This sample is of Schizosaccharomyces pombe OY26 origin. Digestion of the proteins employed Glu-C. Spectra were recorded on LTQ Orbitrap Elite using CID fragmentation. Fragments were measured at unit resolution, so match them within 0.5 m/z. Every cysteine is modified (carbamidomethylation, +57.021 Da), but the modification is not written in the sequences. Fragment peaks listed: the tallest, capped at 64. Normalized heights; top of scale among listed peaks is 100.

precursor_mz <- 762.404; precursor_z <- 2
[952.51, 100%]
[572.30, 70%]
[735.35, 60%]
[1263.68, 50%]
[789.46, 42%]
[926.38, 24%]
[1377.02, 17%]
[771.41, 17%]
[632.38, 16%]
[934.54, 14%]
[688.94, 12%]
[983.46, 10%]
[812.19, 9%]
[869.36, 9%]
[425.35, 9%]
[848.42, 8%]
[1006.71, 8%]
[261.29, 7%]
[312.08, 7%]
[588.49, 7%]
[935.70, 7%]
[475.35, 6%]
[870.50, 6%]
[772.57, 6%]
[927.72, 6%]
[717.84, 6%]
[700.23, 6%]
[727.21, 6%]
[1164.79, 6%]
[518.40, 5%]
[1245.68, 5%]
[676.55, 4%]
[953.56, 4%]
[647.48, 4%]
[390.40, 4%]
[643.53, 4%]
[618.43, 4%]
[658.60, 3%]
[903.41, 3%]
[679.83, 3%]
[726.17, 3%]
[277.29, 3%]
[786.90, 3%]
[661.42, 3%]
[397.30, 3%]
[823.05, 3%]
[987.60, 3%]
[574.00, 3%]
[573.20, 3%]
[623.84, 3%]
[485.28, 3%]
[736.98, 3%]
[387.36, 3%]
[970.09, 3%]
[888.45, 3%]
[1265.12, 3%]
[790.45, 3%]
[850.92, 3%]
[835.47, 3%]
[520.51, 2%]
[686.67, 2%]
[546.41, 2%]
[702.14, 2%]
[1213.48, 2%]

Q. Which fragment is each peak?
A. 261.29 y2 | 277.29 b2 | 390.40 b3 | 475.35 y4 | 518.40 b4 | 572.30 y5 | 573.20 y5 isotope | 735.35 y6 | 771.41 b7-H2O | 789.46 b7 | 790.45 b7 isotope | 848.42 y7 | 934.54 b8-H2O | 935.70 b8-H2O isotope | 952.51 b8 | 953.56 b8 isotope | 1245.68 b11-H2O | 1263.68 b11

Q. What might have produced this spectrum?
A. YLLQGTLYPDVIE, 99%